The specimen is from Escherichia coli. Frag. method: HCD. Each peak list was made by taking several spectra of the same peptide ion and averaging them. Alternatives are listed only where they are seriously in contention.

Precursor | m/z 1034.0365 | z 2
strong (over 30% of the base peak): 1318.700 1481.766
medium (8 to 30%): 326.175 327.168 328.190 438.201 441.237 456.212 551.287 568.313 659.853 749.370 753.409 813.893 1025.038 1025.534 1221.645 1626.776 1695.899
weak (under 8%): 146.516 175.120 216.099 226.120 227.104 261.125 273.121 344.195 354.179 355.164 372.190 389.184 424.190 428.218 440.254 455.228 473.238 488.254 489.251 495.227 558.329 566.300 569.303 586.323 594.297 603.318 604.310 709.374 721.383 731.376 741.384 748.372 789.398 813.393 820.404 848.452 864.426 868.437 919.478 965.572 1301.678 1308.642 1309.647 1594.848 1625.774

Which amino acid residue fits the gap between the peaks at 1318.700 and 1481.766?
The distance between the peaks is 163.066, which fits the residue mass of tyrosine (Y), 163.063.

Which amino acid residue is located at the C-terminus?
Arginine, i.e. R.

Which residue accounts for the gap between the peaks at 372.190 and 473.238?
The peaks are 101.048 apart, matching threonine (T) with residue mass 101.048.

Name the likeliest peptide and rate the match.
QSGVTIYPPQKDVFNAFR (0.99)

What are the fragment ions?
y1 175.120, y6 753.409, y7 868.437, y10 1221.645, y11 1318.700, y11++ 659.853, y12 1481.766, y12++ 741.384, y13 1594.848, y14 1695.899, y14++ 848.452, b2 216.099, b3 273.121, b4 372.190, b5 473.238, b6 586.323, y11-NH3 1301.678, b4-H2O 354.179, b4-NH3 355.164, b5-H2O 455.228, b5-NH3 456.212, b6-H2O 568.313, b7-H2O 731.376, a4 344.195, a6 558.329, p-H2O++ 1025.038, p-NH3++ 1025.534, internal PQ 226.120, internal YP 261.125, internal PPQKD 566.300